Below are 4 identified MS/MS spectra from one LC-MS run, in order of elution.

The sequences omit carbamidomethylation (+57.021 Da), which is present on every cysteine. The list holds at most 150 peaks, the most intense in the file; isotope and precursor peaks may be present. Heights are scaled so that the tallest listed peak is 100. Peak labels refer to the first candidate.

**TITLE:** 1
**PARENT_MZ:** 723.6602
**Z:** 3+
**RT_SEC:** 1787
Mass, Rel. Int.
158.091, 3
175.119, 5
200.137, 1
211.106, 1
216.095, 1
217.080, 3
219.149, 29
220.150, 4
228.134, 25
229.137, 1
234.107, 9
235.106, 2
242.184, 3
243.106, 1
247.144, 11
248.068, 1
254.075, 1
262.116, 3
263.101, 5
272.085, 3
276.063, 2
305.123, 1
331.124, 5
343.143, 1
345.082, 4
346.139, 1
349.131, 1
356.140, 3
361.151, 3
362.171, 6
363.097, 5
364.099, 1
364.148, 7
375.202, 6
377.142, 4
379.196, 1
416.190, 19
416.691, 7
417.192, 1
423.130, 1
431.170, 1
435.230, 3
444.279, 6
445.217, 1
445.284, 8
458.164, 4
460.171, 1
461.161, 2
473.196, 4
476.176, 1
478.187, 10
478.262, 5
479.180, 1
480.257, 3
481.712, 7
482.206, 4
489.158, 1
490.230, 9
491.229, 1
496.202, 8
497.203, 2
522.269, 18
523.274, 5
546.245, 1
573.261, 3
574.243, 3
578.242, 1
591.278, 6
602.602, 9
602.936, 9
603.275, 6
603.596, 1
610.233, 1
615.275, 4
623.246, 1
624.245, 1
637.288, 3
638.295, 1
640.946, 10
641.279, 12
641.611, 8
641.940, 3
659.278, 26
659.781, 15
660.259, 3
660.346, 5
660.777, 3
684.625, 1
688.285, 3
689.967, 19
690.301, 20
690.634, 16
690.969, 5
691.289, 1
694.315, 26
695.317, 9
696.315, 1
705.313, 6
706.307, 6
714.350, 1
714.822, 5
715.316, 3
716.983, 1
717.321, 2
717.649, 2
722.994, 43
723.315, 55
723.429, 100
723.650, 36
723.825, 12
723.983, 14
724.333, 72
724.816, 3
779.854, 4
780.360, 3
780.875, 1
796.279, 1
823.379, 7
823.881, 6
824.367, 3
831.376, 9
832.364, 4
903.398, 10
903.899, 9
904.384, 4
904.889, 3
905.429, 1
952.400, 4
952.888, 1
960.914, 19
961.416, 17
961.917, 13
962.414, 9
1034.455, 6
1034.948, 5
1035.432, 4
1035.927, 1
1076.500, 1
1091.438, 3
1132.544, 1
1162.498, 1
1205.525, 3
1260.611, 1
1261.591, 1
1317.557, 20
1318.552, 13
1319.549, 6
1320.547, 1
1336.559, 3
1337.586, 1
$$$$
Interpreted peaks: 175.119 (y1 +R), 435.230 (y3 +PY), 522.269 (y4 +S), 637.288 (y5 +D), 694.315 (y6 +G), 831.376 (y7 +H), 416.190 (y7^2+), 481.712 (y8^2+ +M), 1091.438 (y9 +E), 1317.557 (y11 +PE), 659.278 (y11^2+), 779.854 (y13^2+ +LK), 823.379 (y14^2+ +S), 903.398 (y15^2+ +C), 602.602 (y15^3+), 960.914 (y16^2+ +D), 640.946 (y16^3+), 1034.455 (y17^2+ +F), 689.967 (y17^3+), 247.144 (b2 +VF), 362.171 (b3 +D), 1076.500 (b9), 158.091 (y1-NH3), 473.196 (y8-NH3^2+), 714.822 (y12-NH3^2+), 952.400 (y16-NH3^2+), 219.149 (a2), 716.983 (p-H2O^3+), 717.321 (p-NH3^3+), 722.994 (p^3+), 235.106 (internal-FD-CO), 242.184 (internal-LK), 248.068 (internal-CS), 263.101 (internal-FD), 276.063 (internal-DC), 343.143 (internal-CSL-H2O), 361.151 (internal-CSL), 363.097 (internal-DCS), 423.130 (internal-FDC), 624.245 (internal-PEEMH), 220.150 (a2 isotope), 364.099 (internal-DCS isotope), 416.691 (y7^2+ isotope), 417.192 (y7^2+ 2nd isotope), 523.274 (y4 isotope), 602.936 (y15^3+ isotope), 603.275 (y15^3+ 2nd isotope), 638.295 (y5 isotope), 641.279 (y16^3+ isotope), 641.611 (y16^3+ 2nd isotope), 641.940 (y16^3+ 3rd isotope), 659.781 (y11^2+ isotope), 690.301 (y17^3+ isotope), 690.634 (y17^3+ 2nd isotope), 690.969 (y17^3+ 3rd isotope), 695.317 (y6 isotope), 696.315 (y6 2nd isotope), 780.360 (y13^2+ isotope), 823.881 (y14^2+ isotope), 903.899 (y15^2+ isotope), 961.416 (y16^2+ isotope), 961.917 (y16^2+ 2nd isotope), 962.414 (y16^2+ 3rd isotope), 1034.948 (y17^2+ isotope), 1318.552 (y11 isotope), 1319.549 (y11 2nd isotope), 1320.547 (y11 3rd isotope)
Peptide call: VFDCSLKPEEMHGDSPYR isolated at M+2
Match probability: 99%

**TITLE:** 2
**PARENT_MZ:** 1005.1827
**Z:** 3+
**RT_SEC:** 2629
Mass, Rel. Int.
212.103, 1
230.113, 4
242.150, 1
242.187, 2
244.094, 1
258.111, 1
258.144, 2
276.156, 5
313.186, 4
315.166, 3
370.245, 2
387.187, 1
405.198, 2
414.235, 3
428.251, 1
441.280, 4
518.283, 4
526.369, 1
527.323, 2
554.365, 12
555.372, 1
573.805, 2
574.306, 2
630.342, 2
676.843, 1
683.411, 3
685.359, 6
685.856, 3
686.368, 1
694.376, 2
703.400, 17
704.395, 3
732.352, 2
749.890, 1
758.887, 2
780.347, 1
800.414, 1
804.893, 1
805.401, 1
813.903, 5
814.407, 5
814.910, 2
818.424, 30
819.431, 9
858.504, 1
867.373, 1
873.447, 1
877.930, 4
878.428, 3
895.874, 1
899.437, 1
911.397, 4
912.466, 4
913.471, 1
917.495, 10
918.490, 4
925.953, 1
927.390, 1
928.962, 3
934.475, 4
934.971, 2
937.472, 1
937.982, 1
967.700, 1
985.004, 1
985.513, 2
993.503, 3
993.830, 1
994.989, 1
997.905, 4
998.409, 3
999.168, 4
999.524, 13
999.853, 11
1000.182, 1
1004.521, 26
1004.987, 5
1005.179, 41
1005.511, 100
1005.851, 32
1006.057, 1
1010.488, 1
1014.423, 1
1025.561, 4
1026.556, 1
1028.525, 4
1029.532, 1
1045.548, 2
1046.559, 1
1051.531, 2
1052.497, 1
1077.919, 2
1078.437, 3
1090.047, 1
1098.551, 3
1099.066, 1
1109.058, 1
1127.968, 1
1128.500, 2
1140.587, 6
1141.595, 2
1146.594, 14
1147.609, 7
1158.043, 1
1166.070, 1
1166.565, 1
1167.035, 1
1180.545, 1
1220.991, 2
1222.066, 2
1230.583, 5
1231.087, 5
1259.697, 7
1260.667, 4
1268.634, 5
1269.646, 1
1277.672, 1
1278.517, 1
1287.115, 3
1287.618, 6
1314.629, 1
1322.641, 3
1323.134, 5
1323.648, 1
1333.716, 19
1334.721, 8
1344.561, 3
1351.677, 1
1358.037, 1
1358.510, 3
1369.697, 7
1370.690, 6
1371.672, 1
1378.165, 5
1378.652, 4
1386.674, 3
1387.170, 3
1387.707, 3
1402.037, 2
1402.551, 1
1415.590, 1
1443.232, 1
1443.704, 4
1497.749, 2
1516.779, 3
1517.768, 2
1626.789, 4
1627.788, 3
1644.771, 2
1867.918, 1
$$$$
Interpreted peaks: 276.156 (y2 +EK), 405.198 (y3 +E), 518.283 (y4 +L), 703.400 (y6 +GK), 818.424 (y7 +N(+0.98)), 917.495 (y8 +V), 1045.548 (y9 +Q), 1146.594 (y10 +T), 573.805 (y10^2+), 1259.697 (y11 +L), 630.342 (y11^2+), 694.376 (y12^2+ +Q), 1516.779 (y13 +E), 758.887 (y13^2+), 873.447 (y15^2+ +TQ), 937.472 (y16^2+ +Q), 994.989 (y17^2+ +D), 1051.531 (y18^2+ +L), 1109.058 (y19^2+ +D), 1166.070 (y20^2+ +N), 1230.583 (y21^2+ +E), 1287.115 (y22^2+ +I), 1322.641 (y23^2+ +A), 1386.674 (y24^2+ +Q), 1443.232 (y25^2+ +I), 242.187 (b2 +KI), 370.245 (b3 +Q), 441.280 (b4 +A), 554.365 (b5 +I), 683.411 (b6 +E), 912.466 (b8 +ND), 1025.561 (b9 +L), 1140.587 (b10 +D), 1268.634 (b11 +Q), 1369.697 (b12 +T), 685.359 (b12^2+), 1497.749 (b13 +Q), 1626.789 (b14 +E), 813.903 (b14^2+), 877.930 (b15^2+ +Q), 1867.918 (b16 +L), 934.475 (b16^2+), 985.004 (b17^2+ +T), 1098.551 (b19^2+ +QV), 258.144 (y2-H2O), 387.187 (y3-H2O), 800.414 (y7-H2O), 1028.525 (y9-NH3), 749.890 (y13-H2O^2+), 928.962 (y16-NH3^2+), 1222.066 (y21-NH3^2+), 1378.165 (y24-NH3^2+), 1351.677 (b12-H2O), 676.843 (b12-NH3^2+), 804.893 (b14-H2O^2+), 805.401 (b14-NH3^2+), 925.953 (b16-NH3^2+), 1090.047 (b19-NH3^2+), 526.369 (a5), 999.168 (p-H2O^3+), 999.524 (p-NH3^3+), 1005.179 (p^3+), 212.103 (internal-QT-H2O), 230.113 (internal-QT), 242.150 (internal-IQ), 244.094 (internal-EN), 313.186 (internal-IQA), 414.235 (internal-N(+0.98)GKL), 428.251 (internal-GKLE), 555.372 (b5 isotope), 574.306 (y10^2+ isotope), 685.856 (b12^2+ isotope), 814.407 (b14^2+ isotope), 814.910 (b14^2+ 2nd isotope), 819.431 (y7 isotope), 878.428 (b15^2+ isotope), 913.471 (b8 isotope), 918.490 (y8 isotope), 934.971 (b16^2+ isotope), 937.982 (y16^2+ isotope), 985.513 (b17^2+ isotope), 999.853 (p-NH3^3+ isotope), 1000.182 (p-NH3^3+ 2nd isotope), 1005.511 (p^3+ isotope), 1005.851 (p^3+ 2nd isotope), 1026.556 (b9 isotope), 1029.532 (y9-NH3 isotope), 1046.559 (y9 isotope), 1141.595 (b10 isotope), 1166.565 (y20^2+ isotope), 1231.087 (y21^2+ isotope), 1269.646 (b11 isotope), 1287.618 (y22^2+ isotope), 1323.134 (y23^2+ isotope), 1370.690 (b12 isotope), 1387.170 (y24^2+ isotope), 1627.788 (b14 isotope)
Peptide call: KIQAIENDLDQTQEQLTQVN(+0.98)GKLEEK
Match probability: 99%

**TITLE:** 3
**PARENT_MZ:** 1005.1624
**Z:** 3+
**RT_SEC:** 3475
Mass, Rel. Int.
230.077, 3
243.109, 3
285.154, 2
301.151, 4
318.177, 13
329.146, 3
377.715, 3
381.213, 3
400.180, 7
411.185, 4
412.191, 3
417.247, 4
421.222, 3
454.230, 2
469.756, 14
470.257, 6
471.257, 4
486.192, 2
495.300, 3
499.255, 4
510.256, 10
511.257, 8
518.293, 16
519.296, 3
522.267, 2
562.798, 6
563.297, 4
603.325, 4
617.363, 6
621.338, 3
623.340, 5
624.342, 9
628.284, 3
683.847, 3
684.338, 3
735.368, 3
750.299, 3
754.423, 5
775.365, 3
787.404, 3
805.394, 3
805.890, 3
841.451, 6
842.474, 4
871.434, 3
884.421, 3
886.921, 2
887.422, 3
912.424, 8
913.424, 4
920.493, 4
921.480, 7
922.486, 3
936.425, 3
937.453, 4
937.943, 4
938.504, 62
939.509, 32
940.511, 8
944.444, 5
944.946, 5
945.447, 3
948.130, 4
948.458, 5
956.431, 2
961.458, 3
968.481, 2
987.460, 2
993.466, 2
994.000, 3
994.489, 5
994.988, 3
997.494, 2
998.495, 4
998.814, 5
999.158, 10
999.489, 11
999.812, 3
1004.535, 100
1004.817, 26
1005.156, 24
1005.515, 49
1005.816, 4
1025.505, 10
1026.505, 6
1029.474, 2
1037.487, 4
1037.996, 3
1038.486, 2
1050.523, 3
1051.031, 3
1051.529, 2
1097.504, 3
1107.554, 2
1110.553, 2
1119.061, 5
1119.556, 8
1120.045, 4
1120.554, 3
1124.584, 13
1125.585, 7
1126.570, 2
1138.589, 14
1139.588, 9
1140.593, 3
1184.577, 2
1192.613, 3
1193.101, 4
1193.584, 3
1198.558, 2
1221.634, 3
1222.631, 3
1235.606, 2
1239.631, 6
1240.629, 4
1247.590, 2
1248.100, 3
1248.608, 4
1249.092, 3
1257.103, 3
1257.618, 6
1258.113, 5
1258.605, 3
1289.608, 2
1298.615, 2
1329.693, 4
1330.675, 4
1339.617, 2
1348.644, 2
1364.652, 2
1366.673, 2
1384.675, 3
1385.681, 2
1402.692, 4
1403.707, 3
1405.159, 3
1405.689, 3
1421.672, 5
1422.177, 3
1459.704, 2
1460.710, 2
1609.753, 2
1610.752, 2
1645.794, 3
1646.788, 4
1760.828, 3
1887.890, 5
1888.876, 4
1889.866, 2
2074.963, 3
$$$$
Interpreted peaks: 318.177 (y3 +NGK), 417.247 (y4 +V), 518.293 (y5 +T), 617.363 (y6 +V), 754.423 (y7 +H), 377.715 (y7^2+), 841.451 (y8 +S), 421.222 (y8^2+), 938.504 (y9 +P), 469.756 (y9^2+), 1124.584 (y10 +W), 562.798 (y10^2+), 1366.673 (y12 +NQ), 683.847 (y12^2+), 1609.753 (y15 +GGE), 805.394 (y15^2+), 886.921 (y16^2+ +Y), 937.453 (y17^2+ +T), 994.000 (y18^2+ +I), 1050.523 (y19^2+ +L), 1119.061 (y20^2+ +H), 1192.613 (y21^2+ +F), 1257.103 (y22^2+ +E), 285.154 (b3 +GIN), 400.180 (b4 +D), 499.255 (b5 +V), 628.284 (b6 +E), 775.365 (b7 +F), 912.424 (b8 +H), 1025.505 (b9 +L), 1138.589 (b10 +I), 1239.631 (b11 +T), 1402.692 (b12 +Y), 1459.704 (b13 +G), 1645.794 (b15 +GE), 1887.890 (b17 +NQ), 944.444 (b17^2+), 1037.487 (b18^2+ +W), 1247.590 (b22^2+), 301.151 (y3-NH3), 920.493 (y9-H2O), 921.480 (y9-NH3), 1107.554 (y10-NH3), 1235.606 (y11-NH3), 1110.553 (y20-NH3^2+), 1221.634 (b11-H2O), 1222.631 (b11-NH3), 1384.675 (b12-H2O), 1289.608 (b23-NH3^2+), 471.257 (a5), 884.421 (a8), 998.495 (p-H2O^3+), 998.814 (p-NH3^3+), 230.077 (internal-ND), 243.109 (internal-NQ), 329.146 (internal-NDV), 522.267 (internal-PSHVT), 621.338 (internal-PSHVTV), 470.257 (y9^2+ isotope), 519.296 (y5 isotope), 563.297 (y10^2+ isotope), 805.890 (y15^2+ isotope), 887.422 (y16^2+ isotope), 913.424 (b8 isotope), 922.486 (y9-NH3 isotope), 939.509 (y9 isotope), 940.511 (y9 2nd isotope), 944.946 (b17^2+ isotope), 945.447 (b17^2+ 2nd isotope), 1026.505 (b9 isotope), 1037.996 (b18^2+ isotope), 1051.031 (y19^2+ isotope), 1051.529 (y19^2+ 2nd isotope), 1119.556 (y20^2+ isotope), 1125.585 (y10 isotope), 1139.588 (b10 isotope), 1140.593 (b10 2nd isotope), 1240.629 (b11 isotope), 1248.100 (b22^2+ isotope), 1248.608 (b22^2+ 2nd isotope), 1385.681 (b12-H2O isotope), 1403.707 (b12 isotope), 1460.710 (b13 isotope), 1610.752 (y15 isotope), 1646.788 (b15 isotope)
Peptide call: GINDVEFHLITYGGENQWPSHVTVNGK isolated at M+2
Match probability: 99%

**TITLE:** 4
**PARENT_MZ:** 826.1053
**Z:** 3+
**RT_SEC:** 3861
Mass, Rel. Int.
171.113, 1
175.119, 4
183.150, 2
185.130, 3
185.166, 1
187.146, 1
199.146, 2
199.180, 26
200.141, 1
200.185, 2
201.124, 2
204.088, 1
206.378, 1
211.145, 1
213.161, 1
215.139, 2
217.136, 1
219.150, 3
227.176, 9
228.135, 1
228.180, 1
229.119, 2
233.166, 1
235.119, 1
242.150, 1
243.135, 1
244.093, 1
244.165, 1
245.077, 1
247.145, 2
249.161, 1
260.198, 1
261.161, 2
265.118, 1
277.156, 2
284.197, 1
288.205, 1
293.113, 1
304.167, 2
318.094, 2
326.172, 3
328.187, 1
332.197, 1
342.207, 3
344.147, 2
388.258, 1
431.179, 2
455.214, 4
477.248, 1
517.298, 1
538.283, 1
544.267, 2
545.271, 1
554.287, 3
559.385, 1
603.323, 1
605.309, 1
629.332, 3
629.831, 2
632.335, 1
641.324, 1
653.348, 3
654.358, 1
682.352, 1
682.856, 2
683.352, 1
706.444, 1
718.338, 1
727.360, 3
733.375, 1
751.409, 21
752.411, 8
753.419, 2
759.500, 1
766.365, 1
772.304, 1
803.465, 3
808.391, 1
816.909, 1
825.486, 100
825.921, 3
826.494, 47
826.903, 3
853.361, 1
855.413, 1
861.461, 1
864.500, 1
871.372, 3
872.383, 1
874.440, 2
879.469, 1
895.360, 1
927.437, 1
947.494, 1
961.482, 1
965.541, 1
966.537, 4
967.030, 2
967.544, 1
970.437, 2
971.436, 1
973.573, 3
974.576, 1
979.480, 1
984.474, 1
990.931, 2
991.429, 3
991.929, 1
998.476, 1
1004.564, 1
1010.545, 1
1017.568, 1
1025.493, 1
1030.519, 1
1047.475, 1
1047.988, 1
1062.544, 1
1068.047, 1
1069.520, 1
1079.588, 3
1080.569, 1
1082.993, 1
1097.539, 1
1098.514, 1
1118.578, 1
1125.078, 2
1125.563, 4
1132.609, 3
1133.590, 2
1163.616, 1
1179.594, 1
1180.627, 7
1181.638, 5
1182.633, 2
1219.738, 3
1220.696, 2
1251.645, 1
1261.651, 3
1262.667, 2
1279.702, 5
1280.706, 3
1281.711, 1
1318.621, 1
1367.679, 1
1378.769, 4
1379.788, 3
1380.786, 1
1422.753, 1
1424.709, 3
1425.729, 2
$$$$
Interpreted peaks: 388.258 (y3 +LQK), 517.298 (y4 +E), 751.409 (y6 +PH), 864.500 (y7 +I), 965.541 (y8 +T), 1079.588 (y9 +N), 1180.627 (y10 +T), 1279.702 (y11 +V), 1378.769 (y12 +V), 861.461 (y15^2+ +DEV), 966.537 (y17^2+ +PI), 1125.078 (y20^2+ +DDS), 227.176 (b2 +LI), 342.207 (b3 +D), 544.267 (b5 +DS), 641.324 (b6 +P), 998.476 (b9 +IDE), 1097.539 (b10 +V), 1062.544 (y9-NH3), 1163.616 (y10-NH3), 199.180 (a2), 183.150 (internal-PI-CO), 187.146 (internal-TI-CO), 199.146 (internal-VV), 201.124 (internal-VT), 211.145 (internal-PI), 215.139 (internal-TI), 229.119 (internal-ID), 235.119 (internal-PH), 242.150 (internal-LQ), 243.135 (internal-EL), 245.077 (internal-DE), 318.094 (internal-DDS), 326.172 (internal-PID), 328.187 (internal-EVV), 344.147 (internal-IDD), 431.179 (internal-IDDS), 455.214 (internal-PIDE), 477.248 (internal-IPHE), 554.287 (internal-PIDEV), 605.309 (internal-PHELQ), 200.185 (a2 isotope), 228.180 (b2 isotope), 545.271 (b5 isotope), 752.411 (y6 isotope), 753.419 (y6 2nd isotope), 967.030 (y17^2+ isotope), 1181.638 (y10 isotope), 1182.633 (y10 2nd isotope), 1280.706 (y11 isotope), 1281.711 (y11 2nd isotope)
Peptide call: LIDDSPIDEVVVTNTIPHELQK isolated at M+1
Match probability: 98%

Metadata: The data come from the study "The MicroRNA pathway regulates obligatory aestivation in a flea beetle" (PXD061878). The sample comes from Psylliodes chrysocephalus. The sample: material: whole body, adult females (pool of 4). Digested with trypsin. Fragment spectra were generated by HCD and measured on Q Exactive.